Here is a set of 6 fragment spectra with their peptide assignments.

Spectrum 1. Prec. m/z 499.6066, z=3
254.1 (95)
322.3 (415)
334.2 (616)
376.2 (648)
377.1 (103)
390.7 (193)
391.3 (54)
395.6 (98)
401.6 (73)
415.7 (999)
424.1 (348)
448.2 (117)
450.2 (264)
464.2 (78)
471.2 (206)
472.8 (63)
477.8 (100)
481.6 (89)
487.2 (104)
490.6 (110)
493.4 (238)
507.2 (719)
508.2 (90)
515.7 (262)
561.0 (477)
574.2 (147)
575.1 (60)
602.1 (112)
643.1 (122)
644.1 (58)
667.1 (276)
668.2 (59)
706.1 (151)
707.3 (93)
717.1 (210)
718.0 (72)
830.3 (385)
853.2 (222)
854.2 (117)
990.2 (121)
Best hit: (tmt)-C(cam)VIDIC(cam)MK(tmt) (0.99)
From protein: Eukaryotic translation initiation factor 3 subunit D (Eif3d, O70194) | Neutral mass: 1495.798 Da | Order not shown by the fragments: C1-I3
Labelled peaks: y2++ = 254.1, y3++ = 334.2, y1 = 376.2, y1 isotope = 377.1, y4++ = 390.7, b5++ = 415.7, y5++ = 448.2, b2-H2O = 471.2, precursor-H2O+++ = 493.4, y2 = 507.2, y2 isotope = 508.2, b7++ = 561.0, a3 = 574.2, b3 = 602.1, y3 = 667.1, y3 isotope = 668.2, b4 = 717.1, b4 isotope = 718.0, b5 = 830.3, b6 = 990.2

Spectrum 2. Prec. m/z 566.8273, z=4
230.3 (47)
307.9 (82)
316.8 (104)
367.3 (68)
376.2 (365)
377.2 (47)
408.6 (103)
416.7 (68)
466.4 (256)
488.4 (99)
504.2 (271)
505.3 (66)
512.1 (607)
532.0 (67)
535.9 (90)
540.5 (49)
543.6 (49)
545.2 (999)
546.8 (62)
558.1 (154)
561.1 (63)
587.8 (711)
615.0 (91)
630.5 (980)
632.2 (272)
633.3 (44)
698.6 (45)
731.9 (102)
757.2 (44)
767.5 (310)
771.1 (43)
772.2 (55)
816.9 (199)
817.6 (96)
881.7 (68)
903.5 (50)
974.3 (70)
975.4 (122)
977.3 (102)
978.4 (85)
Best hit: (tmt)-RLQHAAQVAEEAVQQK(tmt) (0.90)
From protein: Coiled-coil domain-containing protein 177 (Ccdc177, Q3UHB8) | Neutral mass: 2263.280 Da | Order not shown by the fragments: R1-Q3, H4-E10
Labelled peaks: y3++ = 316.8, y1 = 376.2, y1 isotope = 377.2, y6++ = 466.4, b11+++ = 488.4, y2 = 504.2, y2 isotope = 505.3, b12+++ = 512.1, b13+++ = 545.2, y13+++ = 546.8, b14+++ = 587.8, b15+++ = 630.5, y3 = 632.2, y3 isotope = 633.3, b11++ = 731.9, b12++ = 767.5, b13++ = 816.9

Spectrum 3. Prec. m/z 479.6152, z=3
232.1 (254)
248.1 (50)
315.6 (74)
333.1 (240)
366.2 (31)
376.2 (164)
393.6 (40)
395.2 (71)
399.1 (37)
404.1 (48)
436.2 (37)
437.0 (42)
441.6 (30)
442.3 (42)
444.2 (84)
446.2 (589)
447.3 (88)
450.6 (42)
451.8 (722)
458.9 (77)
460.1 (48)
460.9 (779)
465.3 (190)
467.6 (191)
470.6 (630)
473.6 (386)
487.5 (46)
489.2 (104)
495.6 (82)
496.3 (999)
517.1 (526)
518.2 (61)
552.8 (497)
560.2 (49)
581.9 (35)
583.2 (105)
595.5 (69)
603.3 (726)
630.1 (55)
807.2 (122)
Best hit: (tmt)-FIDTTLAITGR (0.99)
From protein: Mitochondrial import inner membrane translocase subunit Tim8 B (Timm8b, P62077) | Neutral mass: 1435.824 Da | Order not shown by the fragments: F1-T4, G10-R11
Labelled peaks: y2 = 232.1, y6++ = 315.6, y3 = 333.1, y7++ = 366.2, b5-H2O++ = 395.2, b5++ = 404.1, y4 = 446.2, y4 isotope = 447.3, b6-H2O++ = 451.8, b6++ = 460.9, y9-H2O++ = 465.3, precursor-H2O+++ = 473.6, b7++ = 496.3, y5 = 517.1, y5 isotope = 518.2, b8++ = 552.8, b9++ = 603.3

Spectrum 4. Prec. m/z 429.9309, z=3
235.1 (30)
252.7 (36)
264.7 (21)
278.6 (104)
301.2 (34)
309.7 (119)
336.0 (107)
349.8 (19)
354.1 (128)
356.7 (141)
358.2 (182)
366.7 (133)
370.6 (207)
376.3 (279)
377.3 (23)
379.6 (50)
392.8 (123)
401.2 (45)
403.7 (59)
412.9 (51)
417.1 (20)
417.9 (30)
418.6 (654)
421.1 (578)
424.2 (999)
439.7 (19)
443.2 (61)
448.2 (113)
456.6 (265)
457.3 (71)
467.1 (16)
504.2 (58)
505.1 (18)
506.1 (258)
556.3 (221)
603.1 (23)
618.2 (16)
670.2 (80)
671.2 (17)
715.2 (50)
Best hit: (tmt)-NVINNQK(tmt) (0.99)
From protein: Probable phospholipid-transporting ATPase IIA (Atp9a, O70228) | Neutral mass: 1286.771 Da | Order not shown by the fragments: N1-V2
Labelled peaks: y2++ = 252.7, y3++ = 309.7, b4++ = 336.0, y1-H2O or y4-NH3++ = 358.2, y4++ = 366.7, y1 = 376.3, y1 isotope = 377.3, b5++ = 392.8, precursor-H2O+++ = 424.2, b2 = 443.2, b6++ = 456.6, y2 = 504.2, y2 isotope = 505.1, b3 = 556.3, b4 = 670.2, b4 isotope = 671.2

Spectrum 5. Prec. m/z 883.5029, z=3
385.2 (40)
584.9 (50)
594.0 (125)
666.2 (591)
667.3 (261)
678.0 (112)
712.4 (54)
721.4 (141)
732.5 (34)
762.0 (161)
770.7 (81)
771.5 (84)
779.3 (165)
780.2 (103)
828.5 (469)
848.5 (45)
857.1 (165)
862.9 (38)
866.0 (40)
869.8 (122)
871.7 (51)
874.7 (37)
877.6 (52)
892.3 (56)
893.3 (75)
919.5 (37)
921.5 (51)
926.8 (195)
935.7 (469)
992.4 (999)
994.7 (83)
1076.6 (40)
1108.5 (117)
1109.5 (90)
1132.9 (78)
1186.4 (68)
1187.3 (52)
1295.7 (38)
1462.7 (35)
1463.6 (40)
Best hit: (tmt)-ARPAAQSSTSPASVDTLLPALPLR (0.90)
From protein: Centrosomal protein of 170 kDa protein B (Cep170b, Q80U49) | Neutral mass: 2647.487 Da | Order not shown by the fragments: A1-S10, P11-A12, P19-L21, P22-R24
Labelled peaks: y3 = 385.2, b10++ = 594.0, y6 = 666.2, y6 isotope = 667.3, b12++ = 678.0, b13-H2O++ = 712.4, b13++ = 721.4, b14-H2O++ or b14-NH3++ = 762.0, b14++ = 770.7, y7 = 779.3, y7 isotope = 780.2, b15++ = 828.5, y17++ or b16-H2O++ = 869.8, precursor-H2O+++ = 877.6, y8 = 892.3, b7-H2O = 893.3, b17-NH3++ or b17-H2O++ = 926.8, b17++ = 935.7, b18++ = 992.4, y10 = 1108.5, y10 isotope = 1109.5, b10 = 1186.4, b10 isotope = 1187.3, y14 = 1462.7, y14 isotope = 1463.6

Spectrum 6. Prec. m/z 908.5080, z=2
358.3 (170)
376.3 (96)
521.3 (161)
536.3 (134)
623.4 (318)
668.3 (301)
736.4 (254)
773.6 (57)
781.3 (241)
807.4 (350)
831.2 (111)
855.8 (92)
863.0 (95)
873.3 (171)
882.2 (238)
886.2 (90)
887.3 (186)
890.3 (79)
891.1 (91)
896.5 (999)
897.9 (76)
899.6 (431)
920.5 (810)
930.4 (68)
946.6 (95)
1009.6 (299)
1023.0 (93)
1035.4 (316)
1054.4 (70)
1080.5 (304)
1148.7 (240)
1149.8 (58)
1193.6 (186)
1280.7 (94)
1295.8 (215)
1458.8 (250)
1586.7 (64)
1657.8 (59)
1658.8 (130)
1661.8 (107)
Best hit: (tmt)-QYFLDLALSC(cam)K(tmt) (0.99)
From protein: Phospholipid-transporting ATPase IA (Atp8a1, P70704) | Neutral mass: 1815.001 Da | Order not shown by the fragments: none
Labelled peaks: b1 or y1-H2O = 358.3, y1 = 376.3, b2 = 521.3, y2 = 536.3, y3 = 623.4, b3 = 668.3, y4 = 736.4, b4 = 781.3, y5 = 807.4, b5 = 896.5, precursor-H2O++ = 899.6, y6 = 920.5, b6 = 1009.6, y7 = 1035.4, b7 = 1080.5, y8 = 1148.7, y8 isotope = 1149.8, b8 = 1193.6, b9 = 1280.7, y9 = 1295.8, y10 = 1458.8

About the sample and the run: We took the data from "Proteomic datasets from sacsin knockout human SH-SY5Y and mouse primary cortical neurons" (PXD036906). The sample is from Mus musculus. Protease: trypsin. The data were collected using CID fragmentation. Low-resolution MS/MS; allow 0.5 m/z on fragment masses.